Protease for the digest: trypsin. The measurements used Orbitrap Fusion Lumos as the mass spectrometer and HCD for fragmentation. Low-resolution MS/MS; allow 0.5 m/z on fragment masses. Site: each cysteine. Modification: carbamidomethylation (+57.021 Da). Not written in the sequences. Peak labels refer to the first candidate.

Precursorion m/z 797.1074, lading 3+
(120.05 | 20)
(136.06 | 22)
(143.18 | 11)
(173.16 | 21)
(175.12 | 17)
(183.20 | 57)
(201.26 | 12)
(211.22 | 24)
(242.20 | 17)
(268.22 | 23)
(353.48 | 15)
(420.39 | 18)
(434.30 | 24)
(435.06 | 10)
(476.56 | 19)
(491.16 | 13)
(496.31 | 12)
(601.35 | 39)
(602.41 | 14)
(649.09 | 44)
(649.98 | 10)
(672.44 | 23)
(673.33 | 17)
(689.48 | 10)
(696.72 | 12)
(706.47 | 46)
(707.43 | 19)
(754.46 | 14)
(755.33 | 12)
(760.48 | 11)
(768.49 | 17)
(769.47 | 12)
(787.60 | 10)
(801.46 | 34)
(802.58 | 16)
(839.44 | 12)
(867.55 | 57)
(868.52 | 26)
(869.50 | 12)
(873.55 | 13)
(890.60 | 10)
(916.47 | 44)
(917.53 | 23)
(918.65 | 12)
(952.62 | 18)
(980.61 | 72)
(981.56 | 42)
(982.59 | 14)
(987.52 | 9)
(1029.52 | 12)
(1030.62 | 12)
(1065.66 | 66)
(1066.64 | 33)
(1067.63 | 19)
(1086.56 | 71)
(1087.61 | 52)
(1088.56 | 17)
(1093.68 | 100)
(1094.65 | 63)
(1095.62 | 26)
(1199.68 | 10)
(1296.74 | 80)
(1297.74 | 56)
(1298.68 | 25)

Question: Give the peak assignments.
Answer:
| m/z | ion |
|---|---|
| 175.12 | y_1 |
| 434.30 | b_8 2+ |
| 601.35 | y_5 |
| 602.41 | y_5 M+1 |
| 649.09 | y_12 2+ |
| 672.44 | y_6 |
| 768.49 | b_7 |
| 801.46 | y_7 |
| 802.58 | y_7 M+1 |
| 867.55 | b_8 |
| 916.47 | y_8 |
| 917.53 | y_8 M+1 |
| 952.62 | a_9 |
| 980.61 | b_9 |
| 987.52 | b_19 2+ |
| 1029.52 | y_9 |
| 1065.66 | a_10 |
| 1086.56 | y_10 |
| 1087.61 | y_10 M+1 |
| 1093.68 | b_10 |
| 1094.65 | b_10 M+1 |
| 1199.68 | y_11 |
| 1296.74 | y_12 |
| 1297.74 | y_12 M+1 |

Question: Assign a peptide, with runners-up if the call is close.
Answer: ITGRPENVLIPIGIDEAPSLER
Match confidence: 99%